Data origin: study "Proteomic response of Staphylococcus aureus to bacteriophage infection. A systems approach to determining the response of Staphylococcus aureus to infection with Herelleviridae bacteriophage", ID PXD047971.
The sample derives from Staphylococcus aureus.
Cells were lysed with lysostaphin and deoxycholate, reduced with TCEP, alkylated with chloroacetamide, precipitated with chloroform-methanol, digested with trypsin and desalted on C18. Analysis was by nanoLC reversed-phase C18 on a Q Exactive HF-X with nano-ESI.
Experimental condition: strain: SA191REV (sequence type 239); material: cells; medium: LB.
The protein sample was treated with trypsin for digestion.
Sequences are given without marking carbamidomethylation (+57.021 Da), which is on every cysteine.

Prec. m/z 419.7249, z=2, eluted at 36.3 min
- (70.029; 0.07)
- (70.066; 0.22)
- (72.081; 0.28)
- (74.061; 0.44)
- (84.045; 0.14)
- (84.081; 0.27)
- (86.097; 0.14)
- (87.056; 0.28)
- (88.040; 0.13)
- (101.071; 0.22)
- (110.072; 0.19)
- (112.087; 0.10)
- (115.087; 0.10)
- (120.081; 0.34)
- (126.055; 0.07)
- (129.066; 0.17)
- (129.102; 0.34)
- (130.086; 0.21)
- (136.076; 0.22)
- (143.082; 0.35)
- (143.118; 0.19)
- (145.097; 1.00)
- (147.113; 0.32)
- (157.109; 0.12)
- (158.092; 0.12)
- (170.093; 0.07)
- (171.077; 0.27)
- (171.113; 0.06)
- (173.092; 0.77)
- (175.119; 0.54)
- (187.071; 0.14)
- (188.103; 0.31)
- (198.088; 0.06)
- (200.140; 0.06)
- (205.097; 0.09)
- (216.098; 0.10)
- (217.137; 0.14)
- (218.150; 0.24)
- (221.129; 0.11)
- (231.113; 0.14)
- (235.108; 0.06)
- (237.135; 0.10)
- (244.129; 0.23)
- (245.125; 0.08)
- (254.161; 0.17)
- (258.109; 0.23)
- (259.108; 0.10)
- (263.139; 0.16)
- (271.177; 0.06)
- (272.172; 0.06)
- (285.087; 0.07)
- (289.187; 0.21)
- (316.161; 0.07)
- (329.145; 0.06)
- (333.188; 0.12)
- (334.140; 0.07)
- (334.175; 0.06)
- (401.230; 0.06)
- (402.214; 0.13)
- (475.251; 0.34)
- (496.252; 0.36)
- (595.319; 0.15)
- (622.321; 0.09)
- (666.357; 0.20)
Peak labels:
mz,ion
175.119,y1
333.188,y3
496.252,y4
595.319,y5
666.357,y6
173.092,b2
244.129,b3
157.109,y1-H2O
158.092,y1-NH3
245.125,y2-NH3
316.161,y3-NH3
74.061,a1
145.097,a2
334.175,int. AVY
72.081,imm. V
112.087,imm. R-NH3
136.076,imm. Y
Leading candidate: TAAVYASR
Confidence in the match: confident
Monoisotopic mass: 837.4345 Da
Precursor error: +0.9 ppm
Matched intensity: 39%
Backbone bonds with an ion: 5 of 7
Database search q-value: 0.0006
From protein: Thioredoxin reductase (trxB, P66010)
Peptide ends: one end was not made by the enzyme